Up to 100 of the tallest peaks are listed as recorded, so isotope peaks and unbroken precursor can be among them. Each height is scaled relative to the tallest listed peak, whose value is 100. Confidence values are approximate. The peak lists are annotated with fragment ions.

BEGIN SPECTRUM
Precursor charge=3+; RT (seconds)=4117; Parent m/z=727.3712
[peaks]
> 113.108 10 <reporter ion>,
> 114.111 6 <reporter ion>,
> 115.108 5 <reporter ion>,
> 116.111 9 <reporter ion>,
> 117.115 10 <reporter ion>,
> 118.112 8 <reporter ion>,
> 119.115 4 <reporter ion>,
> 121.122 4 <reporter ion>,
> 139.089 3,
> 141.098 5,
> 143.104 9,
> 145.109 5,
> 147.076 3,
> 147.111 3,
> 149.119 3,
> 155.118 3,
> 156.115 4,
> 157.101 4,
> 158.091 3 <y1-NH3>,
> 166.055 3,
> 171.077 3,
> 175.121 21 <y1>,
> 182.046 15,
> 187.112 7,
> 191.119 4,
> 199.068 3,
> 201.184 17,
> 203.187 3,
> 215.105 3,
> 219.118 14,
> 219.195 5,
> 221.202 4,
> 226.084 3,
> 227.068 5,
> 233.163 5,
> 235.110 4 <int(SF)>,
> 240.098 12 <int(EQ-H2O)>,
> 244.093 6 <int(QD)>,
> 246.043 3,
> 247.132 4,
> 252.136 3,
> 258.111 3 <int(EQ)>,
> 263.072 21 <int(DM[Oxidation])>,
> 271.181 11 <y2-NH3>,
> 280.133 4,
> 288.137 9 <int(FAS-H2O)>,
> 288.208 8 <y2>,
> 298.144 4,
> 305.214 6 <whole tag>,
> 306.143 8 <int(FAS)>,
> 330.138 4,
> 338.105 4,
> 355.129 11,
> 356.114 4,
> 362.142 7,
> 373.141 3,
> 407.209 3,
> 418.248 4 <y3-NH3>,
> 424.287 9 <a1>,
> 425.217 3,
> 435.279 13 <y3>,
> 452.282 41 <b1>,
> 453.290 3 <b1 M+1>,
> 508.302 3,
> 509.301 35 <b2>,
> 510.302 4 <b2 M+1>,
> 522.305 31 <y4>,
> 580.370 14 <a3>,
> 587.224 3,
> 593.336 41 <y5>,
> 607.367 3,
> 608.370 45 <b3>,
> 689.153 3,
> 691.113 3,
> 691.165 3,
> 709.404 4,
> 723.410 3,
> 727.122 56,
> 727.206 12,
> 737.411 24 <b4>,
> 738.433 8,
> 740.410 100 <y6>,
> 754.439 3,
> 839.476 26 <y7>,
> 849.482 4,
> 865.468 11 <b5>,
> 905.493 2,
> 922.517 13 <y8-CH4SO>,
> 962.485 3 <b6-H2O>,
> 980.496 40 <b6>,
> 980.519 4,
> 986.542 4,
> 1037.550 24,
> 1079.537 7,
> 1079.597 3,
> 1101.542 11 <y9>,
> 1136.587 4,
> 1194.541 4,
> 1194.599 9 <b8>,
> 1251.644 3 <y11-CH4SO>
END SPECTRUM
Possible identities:
  [iTRAQ8plex]-FGVEQDVDM[Oxidation]VFASFIR (0.99)
Modifications: an iTRAQ 8-plex tag on the N-terminus and oxidation on M9
Explained intensity: 65%
Protein match: Pyruvate kinase PKM (PKM, P14618)
Residues: 231-246
Species: Homo sapiens

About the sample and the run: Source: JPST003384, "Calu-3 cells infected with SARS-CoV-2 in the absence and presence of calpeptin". This sample is of Homo sapiens origin. Conditions of this sample: strain: Calu-3; material: cells. Cleaved with trypsin. Analysis was carried out on TripleTOF 5600.